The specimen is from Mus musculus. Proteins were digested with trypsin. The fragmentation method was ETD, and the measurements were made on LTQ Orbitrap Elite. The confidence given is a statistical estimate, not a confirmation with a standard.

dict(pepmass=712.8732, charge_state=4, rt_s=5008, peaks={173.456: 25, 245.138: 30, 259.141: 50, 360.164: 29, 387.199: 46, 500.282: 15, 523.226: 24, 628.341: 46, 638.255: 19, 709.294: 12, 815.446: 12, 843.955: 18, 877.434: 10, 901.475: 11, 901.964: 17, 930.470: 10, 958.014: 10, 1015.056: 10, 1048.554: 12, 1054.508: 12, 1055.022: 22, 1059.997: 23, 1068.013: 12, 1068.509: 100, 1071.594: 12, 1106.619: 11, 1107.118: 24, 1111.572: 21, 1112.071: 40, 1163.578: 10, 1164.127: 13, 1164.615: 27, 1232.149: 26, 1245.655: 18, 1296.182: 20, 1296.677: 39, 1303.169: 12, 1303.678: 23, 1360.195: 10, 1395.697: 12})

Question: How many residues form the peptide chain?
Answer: 27 residues long.

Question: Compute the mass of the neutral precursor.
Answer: The neutral mass is 2847.464 Da, from (m/z − 1.00728) × 4.

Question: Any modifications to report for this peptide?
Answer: None to report.

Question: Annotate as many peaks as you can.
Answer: z2+ at 245.138 | z3+ at 360.164 | z4+ at 523.226 | z5+ at 638.255 | z6+ at 709.294 | z9+ at 1048.554 | z10+ at 1163.578 | z21++ at 1111.572 | z23++ at 1232.149 | z24++ at 1296.182 | c3+ at 259.141 | c4+ at 387.199 | c5+ at 500.282 | c6+ at 628.341 | c16++ at 815.446 | c17++ at 843.955 | c18++ at 901.475 | c19++ at 958.014 | c22++ at 1106.619 | c23++ at 1164.127 | c24++ at 1245.655 | c25++ at 1303.169 | c26++ at 1360.195 | c22++ 13C at 1107.118 | z21++ 13C at 1112.071 | z24++ 13C at 1296.677 | c25++ 13C at 1303.678

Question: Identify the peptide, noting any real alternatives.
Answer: SPGQLQRPTGVAVHPSGDIIIADYDNK
Chance of being right: 99%

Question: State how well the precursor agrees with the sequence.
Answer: Taking 712.8702 as the calculated m/z, the error equals +4.3 ppm.